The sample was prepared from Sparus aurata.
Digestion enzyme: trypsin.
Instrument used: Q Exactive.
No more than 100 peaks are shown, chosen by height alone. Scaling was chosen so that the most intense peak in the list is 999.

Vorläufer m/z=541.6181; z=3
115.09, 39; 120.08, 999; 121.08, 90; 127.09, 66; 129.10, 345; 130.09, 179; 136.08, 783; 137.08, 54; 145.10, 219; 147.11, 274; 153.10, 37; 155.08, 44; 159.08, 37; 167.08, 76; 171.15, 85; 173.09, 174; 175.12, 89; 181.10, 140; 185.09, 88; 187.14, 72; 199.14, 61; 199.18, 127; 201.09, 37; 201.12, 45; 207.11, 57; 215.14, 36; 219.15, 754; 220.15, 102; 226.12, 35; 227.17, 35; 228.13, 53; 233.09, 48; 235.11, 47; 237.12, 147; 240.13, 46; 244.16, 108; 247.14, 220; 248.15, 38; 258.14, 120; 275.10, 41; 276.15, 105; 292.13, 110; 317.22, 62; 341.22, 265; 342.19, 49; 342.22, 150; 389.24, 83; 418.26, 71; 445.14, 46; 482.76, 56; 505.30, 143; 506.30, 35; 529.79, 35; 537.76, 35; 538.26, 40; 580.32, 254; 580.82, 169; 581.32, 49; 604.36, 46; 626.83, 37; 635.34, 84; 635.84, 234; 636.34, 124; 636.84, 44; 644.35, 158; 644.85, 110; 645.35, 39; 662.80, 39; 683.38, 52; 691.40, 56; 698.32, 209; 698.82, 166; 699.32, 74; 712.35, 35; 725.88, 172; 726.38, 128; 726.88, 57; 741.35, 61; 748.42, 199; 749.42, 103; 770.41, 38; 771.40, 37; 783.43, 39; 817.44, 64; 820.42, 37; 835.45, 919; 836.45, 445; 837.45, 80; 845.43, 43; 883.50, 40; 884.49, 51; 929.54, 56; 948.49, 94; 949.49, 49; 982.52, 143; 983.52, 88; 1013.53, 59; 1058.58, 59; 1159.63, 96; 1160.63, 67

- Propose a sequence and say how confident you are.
  ATYQTEADRVVLEK
Estimated probability: 0.99

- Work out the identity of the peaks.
  y1 at 147.11, y2 at 276.15, y3 at 389.24, y8 at 929.54, y9 at 1058.58, y9(2+) at 529.79, y10 at 1159.63, y10(2+) at 580.32, y11(2+) at 644.35, y12(2+) at 725.88, b2 at 173.09, y1-H2O at 129.10, y1-NH3 at 130.09, y2-H2O at 258.14, y11-H2O(2+) at 635.34, y11-NH3(2+) at 635.84, b2-H2O at 155.08, a2 at 145.10, Y immonium at 136.08, Y immonium+i at 137.08, y10(2+)+i at 580.82, y10(2+)+2i at 581.32, y11-NH3(2+)+i at 636.34, y11-NH3(2+)+2i at 636.84, y11(2+)+i at 644.85, y11(2+)+2i at 645.35, y12(2+)+i at 726.38, y12(2+)+2i at 726.88, y10+i at 1160.63
Likely co-fragmented peptide: VFSGSVSTGLK, charge 2, m/z 541.30; its peaks: b2 at 247.14, y3 at 317.22, y4 at 418.26, y5 at 505.30, y6 at 604.36, y7 at 691.40, y8 at 748.42, y9 at 835.45, y10 at 982.52